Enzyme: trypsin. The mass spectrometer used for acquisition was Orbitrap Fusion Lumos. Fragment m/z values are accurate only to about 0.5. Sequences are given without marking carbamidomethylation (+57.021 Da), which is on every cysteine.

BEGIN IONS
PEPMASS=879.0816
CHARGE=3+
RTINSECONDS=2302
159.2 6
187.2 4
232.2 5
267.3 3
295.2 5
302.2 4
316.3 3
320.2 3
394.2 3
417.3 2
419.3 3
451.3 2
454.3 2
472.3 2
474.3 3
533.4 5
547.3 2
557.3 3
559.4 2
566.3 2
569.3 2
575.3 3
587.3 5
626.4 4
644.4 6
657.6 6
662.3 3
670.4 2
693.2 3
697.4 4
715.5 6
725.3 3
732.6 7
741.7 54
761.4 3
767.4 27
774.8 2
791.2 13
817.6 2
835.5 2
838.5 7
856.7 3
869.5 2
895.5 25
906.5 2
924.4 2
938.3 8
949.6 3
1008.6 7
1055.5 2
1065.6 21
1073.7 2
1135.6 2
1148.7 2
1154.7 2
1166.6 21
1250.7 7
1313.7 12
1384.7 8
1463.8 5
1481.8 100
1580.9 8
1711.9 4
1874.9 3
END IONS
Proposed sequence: SVDSTDGVYMVPAFTGLGAPHWDGR
Confidence in the match: 99%
Competing matches: none close
Chemical formula: C117H171N31O37S
Theoretical neutral mass: 2634.2173 Da
Mass error: +2.2 ppm
Cleavages seen: 19 of 24
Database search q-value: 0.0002
Measured neutral mass: 2634.223 Da
Marked peaks:
1481.8 y14
741.7 y14²⁺
767.4 y6
895.5 y8
1166.6 y11
1065.6 y10
791.2 y15²⁺
1313.7 y12
1580.9 y15
938.3 y17²⁺
1384.7 y13
1008.6 y9
838.5 y7
732.6 y14-H2O²⁺
644.4 b7-H2O
657.6 y12²⁺
1463.8 y14-H2O
587.3 b6-H2O
232.2 y2
302.2 b3
626.4 b12²⁺
1711.9 y16
187.2 b2
761.4 b8
856.7 y16²⁺
1874.9 y17
693.2 y13²⁺
662.3 b7
267.3 y4²⁺
1073.7 y20²⁺
1055.5 b10
670.4 y5
1148.7 y11-H2O
906.5 b9-H2O
472.3 b5-H2O
924.4 b9
1154.7 b11